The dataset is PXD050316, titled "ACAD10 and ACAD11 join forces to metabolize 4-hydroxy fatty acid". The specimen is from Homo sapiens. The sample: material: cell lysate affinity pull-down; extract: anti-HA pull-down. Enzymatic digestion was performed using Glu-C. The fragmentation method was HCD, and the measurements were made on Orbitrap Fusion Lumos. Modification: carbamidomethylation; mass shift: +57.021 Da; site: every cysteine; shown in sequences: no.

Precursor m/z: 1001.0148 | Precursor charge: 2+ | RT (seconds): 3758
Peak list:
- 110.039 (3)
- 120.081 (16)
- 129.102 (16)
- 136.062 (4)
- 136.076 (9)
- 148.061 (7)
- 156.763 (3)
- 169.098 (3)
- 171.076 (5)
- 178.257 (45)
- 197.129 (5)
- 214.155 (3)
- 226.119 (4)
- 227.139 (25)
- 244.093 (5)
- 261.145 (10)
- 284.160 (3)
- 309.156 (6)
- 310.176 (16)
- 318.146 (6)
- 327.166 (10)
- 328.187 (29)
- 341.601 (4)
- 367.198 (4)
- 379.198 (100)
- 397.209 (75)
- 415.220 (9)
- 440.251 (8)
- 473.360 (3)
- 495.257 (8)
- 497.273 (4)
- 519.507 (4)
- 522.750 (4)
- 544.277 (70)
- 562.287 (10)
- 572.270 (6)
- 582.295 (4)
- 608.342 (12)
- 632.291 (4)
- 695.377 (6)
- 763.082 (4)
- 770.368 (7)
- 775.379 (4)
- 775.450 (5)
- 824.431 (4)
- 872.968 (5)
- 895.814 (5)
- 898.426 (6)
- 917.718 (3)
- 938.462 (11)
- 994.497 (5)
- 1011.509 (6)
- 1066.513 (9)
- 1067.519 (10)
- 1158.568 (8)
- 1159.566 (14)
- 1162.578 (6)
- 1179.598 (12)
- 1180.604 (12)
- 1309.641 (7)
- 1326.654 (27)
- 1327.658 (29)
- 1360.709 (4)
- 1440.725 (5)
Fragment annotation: y1 (148.061) | y2 (261.145) | y5 (632.291) | y10 (1158.568) | y12 (1326.654) | b2 (227.139) | b3 (328.187) | b4 (415.220) | b5 (562.287) | b3-H2O (310.176) | b4-H2O (397.209) | b5-H2O (544.277) | int. PA (169.098) | int. QD (244.093) | int. PTQ-H2O (309.156) | int. PTQ (327.166) | int. PAPT (367.198) | int. PTQL (440.251) | int. PAPTQ (495.257) | int. PAPTQL (608.342) | F immonium (120.081) | y12 M+1 (1327.658)
Proposed peptide: (ac)-ALTSFLPAPTQLSQDQLE
Assignment confidence: highly likely
PTMs: acetylation on the N-terminus; Chemical formula: C89H141N21O31; Explained intensity: 50%; Bonds covered: 9 of 17; Protein: SNW domain-containing protein 1 (SNW1, Q13573); Measured neutral mass: 2000.015 Da